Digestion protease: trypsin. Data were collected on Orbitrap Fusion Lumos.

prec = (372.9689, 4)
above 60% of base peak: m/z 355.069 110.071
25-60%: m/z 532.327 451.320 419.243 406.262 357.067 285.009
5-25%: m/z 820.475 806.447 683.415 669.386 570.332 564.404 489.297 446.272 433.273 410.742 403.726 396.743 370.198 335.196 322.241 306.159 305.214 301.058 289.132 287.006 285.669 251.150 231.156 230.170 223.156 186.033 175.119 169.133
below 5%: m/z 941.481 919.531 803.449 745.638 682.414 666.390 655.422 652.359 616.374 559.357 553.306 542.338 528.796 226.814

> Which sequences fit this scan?
[+304.2071]-QHIHHLIMR (prob. 0.99)

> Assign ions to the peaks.
110.07 -> immonium H | 175.12 -> y1 | 285.67 -> b2²⁺ | 289.13 -> y2-NH3 | 305.21 -> whole tag | 306.16 -> y2 | 335.20 -> y5²⁺ | 403.73 -> y6²⁺ | 410.74 -> b4²⁺ | 419.24 -> y3 | 433.27 -> b1 | 528.80 -> y8²⁺ | 532.33 -> y4 | 542.34 -> a2 | 553.31 -> b2-NH3 | 570.33 -> b2 | 652.36 -> y5-NH3 | 655.42 -> a3 | 666.39 -> b3-NH3 | 669.39 -> y5 | 683.42 -> b3 | 803.45 -> b4-NH3 | 806.45 -> y6 | 820.48 -> b4 | 919.53 -> y7

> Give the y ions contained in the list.
y1, y2, y3, y4, y5, y6, y7 and y8.

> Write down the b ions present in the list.
b1, b2, b3 and b4.

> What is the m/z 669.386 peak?
The ion at m/z 669.386 is y5, corresponding to the last 5 residues (HLIMR), charge 1+.